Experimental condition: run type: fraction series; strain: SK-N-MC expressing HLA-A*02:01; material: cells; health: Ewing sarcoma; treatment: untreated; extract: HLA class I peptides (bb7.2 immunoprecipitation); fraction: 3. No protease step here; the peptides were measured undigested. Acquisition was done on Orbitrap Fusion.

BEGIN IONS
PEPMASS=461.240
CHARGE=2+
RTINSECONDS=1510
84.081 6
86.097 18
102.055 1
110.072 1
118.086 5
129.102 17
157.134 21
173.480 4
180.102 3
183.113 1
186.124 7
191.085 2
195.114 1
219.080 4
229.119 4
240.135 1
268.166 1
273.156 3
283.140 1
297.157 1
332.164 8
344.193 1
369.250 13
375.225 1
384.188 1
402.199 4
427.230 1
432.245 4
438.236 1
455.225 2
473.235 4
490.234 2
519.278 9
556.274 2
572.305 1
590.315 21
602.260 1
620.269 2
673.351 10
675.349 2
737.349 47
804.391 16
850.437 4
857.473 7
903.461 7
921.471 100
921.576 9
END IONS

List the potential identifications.
ALM[+15.9949]ASGKEV
Confidence in the match: 99%

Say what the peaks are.
118.086 -> y1, 375.225 -> y3, 432.245 -> y4, 519.278 -> y5, 590.315 -> y6, 737.349 -> y7, 850.437 -> y8, 332.164 -> b3, 490.234 -> b5, 675.349 -> b7, 804.391 -> b8, 229.119 -> y2-H2O, 572.305 -> y6-H2O, 673.351 -> y7-CH4SO, 268.166 -> b3-CH4SO, 157.134 -> a2, 921.471 -> precursor, 186.124 -> int GK, 191.085 -> int M[+15.9949]A-CO, 219.080 -> int M[+15.9949]A, 273.156 -> int SGK, 344.193 -> int ASGK, 402.199 -> int SGKE, 84.081 -> Imm-K-NH3, 86.097 -> Imm-L/I, 102.055 -> Imm-E